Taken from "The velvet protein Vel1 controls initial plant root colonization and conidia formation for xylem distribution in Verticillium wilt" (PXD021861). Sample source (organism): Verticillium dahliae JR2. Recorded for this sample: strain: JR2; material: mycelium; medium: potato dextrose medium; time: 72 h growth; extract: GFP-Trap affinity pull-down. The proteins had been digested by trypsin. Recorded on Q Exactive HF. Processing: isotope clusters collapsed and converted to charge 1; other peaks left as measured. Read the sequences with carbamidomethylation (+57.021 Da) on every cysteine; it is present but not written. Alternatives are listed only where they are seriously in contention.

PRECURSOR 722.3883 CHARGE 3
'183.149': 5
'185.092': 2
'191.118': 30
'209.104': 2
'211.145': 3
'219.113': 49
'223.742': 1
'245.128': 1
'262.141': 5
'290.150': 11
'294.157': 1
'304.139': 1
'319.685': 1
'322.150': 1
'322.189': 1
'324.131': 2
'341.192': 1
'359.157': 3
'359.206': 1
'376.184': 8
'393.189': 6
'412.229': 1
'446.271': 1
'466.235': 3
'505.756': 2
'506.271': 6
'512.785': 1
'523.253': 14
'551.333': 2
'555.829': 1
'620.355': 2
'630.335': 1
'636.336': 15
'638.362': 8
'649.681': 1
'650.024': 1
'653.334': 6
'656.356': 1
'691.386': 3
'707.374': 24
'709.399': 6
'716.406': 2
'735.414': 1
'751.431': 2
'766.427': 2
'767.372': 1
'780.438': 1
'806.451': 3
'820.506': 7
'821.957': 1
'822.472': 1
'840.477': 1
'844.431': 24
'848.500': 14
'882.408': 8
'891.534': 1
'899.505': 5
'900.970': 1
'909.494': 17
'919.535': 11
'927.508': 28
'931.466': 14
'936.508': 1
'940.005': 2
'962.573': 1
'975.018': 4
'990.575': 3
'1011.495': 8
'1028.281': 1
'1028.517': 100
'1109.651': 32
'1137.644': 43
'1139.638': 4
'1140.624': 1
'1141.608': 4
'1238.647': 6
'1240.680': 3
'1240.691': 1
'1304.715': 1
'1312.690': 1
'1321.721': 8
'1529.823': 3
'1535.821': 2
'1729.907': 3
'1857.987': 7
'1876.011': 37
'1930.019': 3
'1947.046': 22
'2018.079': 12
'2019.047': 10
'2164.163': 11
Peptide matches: {"FAAPSRPLSPLPSHALFNDK": "firm, 99%"}
Modifications: none
Formula: C100H153N27O27
Mass error: +0.1 ppm
Intensity explained: 83%
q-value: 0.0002
From protein: ATP citrate synthase (BJF96_g365, A0A2J8D2Y1)
Location: 19-38
Species: Verticillium dahliae
Neutral mass: 2164.143 Da
Peak identities: 1028.517 is y9 | 219.113 is b2 | 1137.644 is b11 | 1876.011 is y17 | 1109.651 is a11 | 191.118 is a2 | 927.508 is b9 | 844.431 is y7 | 707.374 is y6 | 1947.046 is y18 | 909.494 is b9-H2O | 636.336 is y5 | 523.253 is y4 | 931.466 is y8 | 2018.079 is y19 | 290.150 is b3 | 2019.047 is b19 | 638.362 is PSRPLS internal | 1321.721 is b13 | 376.184 is y3 | 1011.495 is y9-NH3 | 1857.987 is y17-H2O | 393.189 is PSHA internal | 506.271 is PSHAL internal | 1238.647 is y11 | 262.141 is y2 | 183.149 is PL-CO internal | 899.505 is a9 | 1141.608 is y10 | 466.235 is y8^2 | 211.145 is PL internal | 359.157 is y3-NH3 | 1930.019 is y18-NH3 | 1529.823 is b15 | 1535.821 is y14 | 185.092 is PS internal | 209.104 is HA internal | 551.333 is PSRPL internal | 505.756 is y9-H2O^2 | 412.229 is b8-NH3^2 | 322.150 is PSH internal | 341.192 is PSR internal | 630.335 is b6 | 322.189 is HAL internal | 822.472 is b8-H2O | 1304.715 is b13-NH3 | 821.957 is b16^2 | 840.477 is b8 | 512.785 is b10^2 | 304.139 is PSH-H2O internal